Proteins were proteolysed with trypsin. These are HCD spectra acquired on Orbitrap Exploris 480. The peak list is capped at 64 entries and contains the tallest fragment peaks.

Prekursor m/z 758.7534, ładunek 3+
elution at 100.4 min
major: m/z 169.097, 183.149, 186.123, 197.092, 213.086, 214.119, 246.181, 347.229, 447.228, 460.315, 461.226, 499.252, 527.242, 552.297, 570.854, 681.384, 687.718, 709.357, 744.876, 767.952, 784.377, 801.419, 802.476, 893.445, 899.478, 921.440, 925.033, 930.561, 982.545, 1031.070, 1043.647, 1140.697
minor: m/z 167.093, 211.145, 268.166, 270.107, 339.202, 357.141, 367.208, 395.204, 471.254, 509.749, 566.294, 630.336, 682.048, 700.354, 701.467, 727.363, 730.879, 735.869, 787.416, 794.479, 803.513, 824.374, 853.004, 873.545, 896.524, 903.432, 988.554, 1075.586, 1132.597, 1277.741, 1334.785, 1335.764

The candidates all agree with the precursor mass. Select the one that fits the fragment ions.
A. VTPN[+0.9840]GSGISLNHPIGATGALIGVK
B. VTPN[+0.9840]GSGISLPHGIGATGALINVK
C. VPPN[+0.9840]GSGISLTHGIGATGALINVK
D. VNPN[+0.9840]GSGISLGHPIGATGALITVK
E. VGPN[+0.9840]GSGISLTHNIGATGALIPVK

Answer: D (VNPN[+0.9840]GSGISLGHPIGATGALITVK). b and y ions matched in the spectrum: 2 for A, 2 for B, 1 for C, 19 for D and 3 for E.

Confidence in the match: 0.99
Peak assignments: 183.149: int. PI-CO; 186.123: a(2); 197.092: b(2)-NH3; 211.145: int. PI; 213.086: int. PN[+0.9840]; 214.119: b(2); 246.181: y(2); 268.166: int. PIG; 270.107: int. PN[+0.9840]G; 339.202: int. PIGA; 347.229: y(3); 357.141: int. PN[+0.9840]GS; 395.204: int. SLGH; 460.315: y(4); 570.854: y(12)++; 687.718: y(22)+++; 701.467: y(7); 767.952: y(16)++; 787.416: b(17)++; 853.004: y(18)++; 873.545: y(9); 896.524: y(19)++; 925.033: y(20)++; 930.561: y(10); 982.545: y(21)++; 1031.070: y(22)++; 1043.647: y(11); 1140.697: y(12); 1277.741: y(13); 1334.785: y(14)